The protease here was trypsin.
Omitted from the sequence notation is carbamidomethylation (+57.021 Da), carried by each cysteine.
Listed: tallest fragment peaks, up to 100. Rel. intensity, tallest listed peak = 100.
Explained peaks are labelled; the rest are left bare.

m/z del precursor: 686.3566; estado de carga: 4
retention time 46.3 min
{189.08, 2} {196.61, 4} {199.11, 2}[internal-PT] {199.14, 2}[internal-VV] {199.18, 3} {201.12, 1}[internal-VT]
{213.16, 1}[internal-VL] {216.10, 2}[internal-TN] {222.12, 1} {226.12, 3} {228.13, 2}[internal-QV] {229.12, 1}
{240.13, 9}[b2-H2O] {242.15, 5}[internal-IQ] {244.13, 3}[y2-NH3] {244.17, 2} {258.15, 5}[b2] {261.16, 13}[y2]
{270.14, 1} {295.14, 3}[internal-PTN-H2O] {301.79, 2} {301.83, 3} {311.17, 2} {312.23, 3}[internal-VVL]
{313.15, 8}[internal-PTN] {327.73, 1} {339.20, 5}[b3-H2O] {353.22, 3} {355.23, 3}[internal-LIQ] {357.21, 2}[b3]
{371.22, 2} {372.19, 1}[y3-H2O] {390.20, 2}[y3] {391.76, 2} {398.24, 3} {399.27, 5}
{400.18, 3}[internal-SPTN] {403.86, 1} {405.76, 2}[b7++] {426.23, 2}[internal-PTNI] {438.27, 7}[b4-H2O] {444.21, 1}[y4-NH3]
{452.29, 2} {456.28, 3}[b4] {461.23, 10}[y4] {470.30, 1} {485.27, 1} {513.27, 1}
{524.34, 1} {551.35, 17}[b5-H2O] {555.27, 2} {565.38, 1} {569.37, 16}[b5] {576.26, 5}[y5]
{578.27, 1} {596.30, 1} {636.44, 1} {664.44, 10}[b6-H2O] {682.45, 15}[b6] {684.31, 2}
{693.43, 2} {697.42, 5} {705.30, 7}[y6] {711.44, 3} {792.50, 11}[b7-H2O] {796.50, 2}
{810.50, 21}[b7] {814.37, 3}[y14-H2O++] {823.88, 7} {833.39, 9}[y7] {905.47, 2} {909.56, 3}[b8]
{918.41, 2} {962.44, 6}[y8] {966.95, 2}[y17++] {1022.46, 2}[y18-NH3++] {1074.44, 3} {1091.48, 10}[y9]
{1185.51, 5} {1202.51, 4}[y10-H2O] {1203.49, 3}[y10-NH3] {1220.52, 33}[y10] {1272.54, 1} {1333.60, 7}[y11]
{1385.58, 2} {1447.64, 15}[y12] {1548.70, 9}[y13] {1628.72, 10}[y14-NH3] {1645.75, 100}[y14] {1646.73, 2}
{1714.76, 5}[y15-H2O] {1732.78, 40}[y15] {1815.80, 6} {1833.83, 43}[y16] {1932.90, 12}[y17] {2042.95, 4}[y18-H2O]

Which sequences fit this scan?
EKVVLIQVTSPTNIEEEKEDAENK
Est. probability: 0.99

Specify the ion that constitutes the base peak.
m/z 1645.75 is identified as y14, representing the last 14 residues (PTNIEEEKEDAENK), charge 1+.

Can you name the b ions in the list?
b2, b3, b4, b5, b6, b7 and b8.